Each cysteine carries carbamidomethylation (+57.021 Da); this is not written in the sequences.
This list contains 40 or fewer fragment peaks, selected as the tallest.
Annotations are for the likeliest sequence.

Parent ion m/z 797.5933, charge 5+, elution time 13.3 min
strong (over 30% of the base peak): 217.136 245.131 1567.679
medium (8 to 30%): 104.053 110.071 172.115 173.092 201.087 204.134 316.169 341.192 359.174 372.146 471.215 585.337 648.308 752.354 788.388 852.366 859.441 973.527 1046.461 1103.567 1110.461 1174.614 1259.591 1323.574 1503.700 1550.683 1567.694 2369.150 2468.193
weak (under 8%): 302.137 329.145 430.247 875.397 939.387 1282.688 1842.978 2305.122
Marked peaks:
ion	m/z
y2	204.134
y3	341.192
y6	648.308
y8	852.366
y11	1110.461
y14	1323.574
y16	1567.694
y23	2369.150
y24	2468.193
b2	245.131
b3	316.169
y11-CH4SO	1046.461
y16-CH4SO	1503.700
y18-H2O^2	875.397
a2	217.136
internal AE-CO	173.092
internal AE	201.087
internal NDV	329.145
internal PFGG	359.174
immonium M	104.053
immonium H	110.071
First choice: MIAETSSGGVAANDVIVHITLHSLPFGGVGNSGM(ox)GSYHGK (probable, 90%)
Modified residues: oxidation on M34; Molecular formula: C172H271N49O56S2; Bond coverage: 11 of 39; Precursor neutral mass: 3982.930 Da

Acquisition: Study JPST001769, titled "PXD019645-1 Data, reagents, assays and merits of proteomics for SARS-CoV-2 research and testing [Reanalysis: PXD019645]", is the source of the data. Protease: trypsin. Spectrometer: Orbitrap Fusion Lumos.